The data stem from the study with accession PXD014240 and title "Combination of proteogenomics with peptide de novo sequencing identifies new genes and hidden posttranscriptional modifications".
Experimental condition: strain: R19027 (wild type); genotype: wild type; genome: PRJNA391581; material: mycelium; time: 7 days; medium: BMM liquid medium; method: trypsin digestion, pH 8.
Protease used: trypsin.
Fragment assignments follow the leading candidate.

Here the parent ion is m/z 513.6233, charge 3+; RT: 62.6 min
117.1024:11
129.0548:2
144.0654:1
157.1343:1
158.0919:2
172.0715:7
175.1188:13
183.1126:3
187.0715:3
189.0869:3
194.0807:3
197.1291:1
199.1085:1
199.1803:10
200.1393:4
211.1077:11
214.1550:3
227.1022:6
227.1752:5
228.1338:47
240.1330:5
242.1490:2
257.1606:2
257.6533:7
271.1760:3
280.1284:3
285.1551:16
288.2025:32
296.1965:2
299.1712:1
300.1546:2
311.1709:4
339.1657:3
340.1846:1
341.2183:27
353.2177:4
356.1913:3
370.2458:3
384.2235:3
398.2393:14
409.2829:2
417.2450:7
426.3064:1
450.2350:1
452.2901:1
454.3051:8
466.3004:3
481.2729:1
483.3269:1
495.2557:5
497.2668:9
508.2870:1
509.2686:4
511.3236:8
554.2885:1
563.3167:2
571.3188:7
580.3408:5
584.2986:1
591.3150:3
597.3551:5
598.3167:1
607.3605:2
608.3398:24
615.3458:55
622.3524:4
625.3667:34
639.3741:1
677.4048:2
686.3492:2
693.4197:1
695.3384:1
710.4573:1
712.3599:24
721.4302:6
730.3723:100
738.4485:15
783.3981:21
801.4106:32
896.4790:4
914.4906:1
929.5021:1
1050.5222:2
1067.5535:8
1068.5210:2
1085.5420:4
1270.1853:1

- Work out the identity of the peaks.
  175.1188 [y1] | 288.2025 [y2] | 417.2450 [y3] | 257.6533 [y4(2+)] | 615.3458 [y5] | 730.3723 [y6] | 801.4106 [y7] | 914.4906 [y8] | 228.1338 [b2] | 341.2183 [b3] | 454.3051 [b4] | 511.3236 [b5] | 625.3667 [b6] | 738.4485 [b7] | 158.0919 [y1-17] | 271.1760 [y2-17] | 497.2668 [y4-17] | 598.3167 [y5-17] | 299.1712 [y5-18(2+)] | 712.3599 [y6-18] | 783.3981 [y7-18] | 896.4790 [y8-18] | 1067.5535 [y10-18] | 591.3150 [y11-17(2+)] | 211.1077 [b2-17] | 607.3605 [b6-18] | 608.3398 [b6-17] | 721.4302 [b7-17] | 200.1393 [a2] | 426.3064 [a4] | 483.3269 [a5] | 710.4573 [a7] | 172.0715 [int GN] | 187.0715 [int AD] | 199.1085 [int TP] | 199.1803 [int II-28] | 214.1550 [int QI-28] | 227.1022 [int PE] | 227.1752 [int II] | 242.1490 [int QI] | 285.1551 [int IGN] | 300.1546 [int LAD] | 340.1846 [int PEL] | 356.1913 [int GNLA] | 398.2393 [int IIGN]

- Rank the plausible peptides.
  VQIIGNLADTPELR (99%)

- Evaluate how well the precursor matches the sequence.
  The theoretical value, m/z 513.6227, yields a relative error of +1.1 ppm.

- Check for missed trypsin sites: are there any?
  Missed sites: 0.

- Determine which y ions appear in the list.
  y1, y2, y3, y4, y5, y6, y7 and y8.

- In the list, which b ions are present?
  b2, b3, b4, b5, b6 and b7.